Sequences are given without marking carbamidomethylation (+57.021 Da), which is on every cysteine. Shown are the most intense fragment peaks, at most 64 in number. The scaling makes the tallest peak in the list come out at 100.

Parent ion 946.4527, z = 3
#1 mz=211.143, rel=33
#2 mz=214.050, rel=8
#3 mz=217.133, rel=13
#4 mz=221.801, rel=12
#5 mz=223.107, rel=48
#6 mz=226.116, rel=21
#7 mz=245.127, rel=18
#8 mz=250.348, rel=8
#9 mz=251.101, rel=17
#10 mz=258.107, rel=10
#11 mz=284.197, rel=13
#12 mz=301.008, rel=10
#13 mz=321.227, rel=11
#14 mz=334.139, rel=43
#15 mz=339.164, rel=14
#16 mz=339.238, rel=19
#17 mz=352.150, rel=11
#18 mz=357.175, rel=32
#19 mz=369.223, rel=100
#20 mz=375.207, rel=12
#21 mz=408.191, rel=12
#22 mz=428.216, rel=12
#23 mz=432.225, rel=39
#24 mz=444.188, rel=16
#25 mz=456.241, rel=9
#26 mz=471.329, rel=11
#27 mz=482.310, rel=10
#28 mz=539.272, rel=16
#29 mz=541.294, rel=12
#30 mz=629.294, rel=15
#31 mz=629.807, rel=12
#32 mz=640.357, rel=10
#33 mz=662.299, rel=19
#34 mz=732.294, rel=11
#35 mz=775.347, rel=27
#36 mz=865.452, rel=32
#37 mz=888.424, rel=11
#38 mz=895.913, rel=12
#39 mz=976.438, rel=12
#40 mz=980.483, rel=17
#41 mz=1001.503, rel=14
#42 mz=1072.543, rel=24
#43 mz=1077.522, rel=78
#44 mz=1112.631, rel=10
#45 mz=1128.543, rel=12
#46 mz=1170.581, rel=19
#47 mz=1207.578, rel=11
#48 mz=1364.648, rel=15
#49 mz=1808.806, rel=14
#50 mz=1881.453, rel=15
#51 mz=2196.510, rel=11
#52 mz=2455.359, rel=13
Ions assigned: 375.207 = y3+; 432.225 = y4+; 775.347 = y7+; 888.424 = y8+; 1001.503 = y9+; 1072.543 = y10+; 251.101 = b2+; 352.150 = b3+; 334.139 = b3-H2O+; 223.107 = a2+; 357.175 = int. DGIA; 408.191 = int. PFY
Proposed peptide: SYTM[Oxidation]PFYFGLKEDGIALINNDGPMK [highly likely]
Modified residues: oxidation on M4 | Molecular formula: C129H193N29O39S2 | Matched intensity: 29% | Bond coverage: 8 of 24 | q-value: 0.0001 | Protein: 2-oxoglutarate:ferredoxin oxidoreductase, gamma subunit (forC, A0A0K2G856) | Residues: 86-110 | Precursor neutral mass: 2836.336 Da | Residues whose order the peaks leave open: S1-Y2, M4-I15, N19-D21, P23-K25

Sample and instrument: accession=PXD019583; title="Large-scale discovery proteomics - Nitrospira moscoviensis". Sample species: Nitrospira moscoviensis. Recorded for this sample: run type: fraction series; strain: M-1; genome: NZ_CP011801.1; material: cells; medium: NOB mineral salts medium with nitrite; setting: membrane bioreactor, steady state; extract: soluble protein fraction, high pH reversed-phase fractionated; fraction: high pH fraction 7. The peptides result from digestion with trypsin. MS instrument: Q Exactive.